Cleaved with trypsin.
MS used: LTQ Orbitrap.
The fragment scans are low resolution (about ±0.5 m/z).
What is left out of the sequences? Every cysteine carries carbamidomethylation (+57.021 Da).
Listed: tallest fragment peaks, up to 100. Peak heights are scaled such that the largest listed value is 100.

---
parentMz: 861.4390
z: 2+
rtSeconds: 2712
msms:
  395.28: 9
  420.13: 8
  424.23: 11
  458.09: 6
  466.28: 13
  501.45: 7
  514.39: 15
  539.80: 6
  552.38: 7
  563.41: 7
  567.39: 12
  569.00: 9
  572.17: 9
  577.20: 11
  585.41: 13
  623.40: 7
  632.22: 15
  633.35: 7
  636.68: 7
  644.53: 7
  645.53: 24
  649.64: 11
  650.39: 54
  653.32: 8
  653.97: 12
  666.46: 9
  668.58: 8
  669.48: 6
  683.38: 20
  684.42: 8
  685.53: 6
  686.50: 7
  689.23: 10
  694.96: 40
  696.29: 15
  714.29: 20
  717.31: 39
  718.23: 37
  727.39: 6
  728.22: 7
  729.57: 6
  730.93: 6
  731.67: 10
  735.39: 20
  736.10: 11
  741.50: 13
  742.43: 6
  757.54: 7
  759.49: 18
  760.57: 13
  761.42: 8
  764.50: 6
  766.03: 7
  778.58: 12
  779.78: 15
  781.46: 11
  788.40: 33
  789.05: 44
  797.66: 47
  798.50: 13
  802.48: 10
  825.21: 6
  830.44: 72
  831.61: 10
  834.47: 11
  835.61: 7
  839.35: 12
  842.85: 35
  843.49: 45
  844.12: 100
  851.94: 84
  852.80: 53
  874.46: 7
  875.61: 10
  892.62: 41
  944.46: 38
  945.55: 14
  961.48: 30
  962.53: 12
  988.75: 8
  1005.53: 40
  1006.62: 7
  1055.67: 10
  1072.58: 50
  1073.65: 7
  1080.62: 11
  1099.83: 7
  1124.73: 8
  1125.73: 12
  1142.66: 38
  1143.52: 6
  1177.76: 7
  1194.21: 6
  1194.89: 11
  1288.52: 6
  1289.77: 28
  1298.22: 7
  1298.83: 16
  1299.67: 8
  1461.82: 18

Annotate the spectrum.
{"424.23": "y3+ +YNK", "650.39": "y5+ +PE", "778.58": "y6+ +K", "892.62": "y7+ +N", "1005.53": "y8+ +I", "1142.66": "y9+ +H", "1289.77": "y10+ +F", "645.53": "y10++", "694.96": "y11++ +V", "759.49": "y12++ +E", "717.31": "b6+", "830.44": "b7+ +I", "944.46": "b8+ +N", "1072.58": "b9+ +K", "585.41": "b10++ +P", "1298.83": "b11+ +E", "1461.82": "b12+ +Y", "874.46": "y7-H2O+", "1124.73": "y9-H2O+", "1055.67": "b9-NH3+", "552.38": "a5+", "802.48": "a7+", "788.40": "y13++ or b13++", "851.94": "precursor-H2O++", "831.61": "b7+ iso1", "945.55": "b8+ iso1", "1006.62": "y8+ iso1", "1073.65": "b9+ iso1", "1143.52": "y9+ iso1", "1299.67": "b11+ iso1"}

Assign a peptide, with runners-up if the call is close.
FGEVFHINKPEYNK (secure, 99%)

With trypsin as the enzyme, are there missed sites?
No site was missed.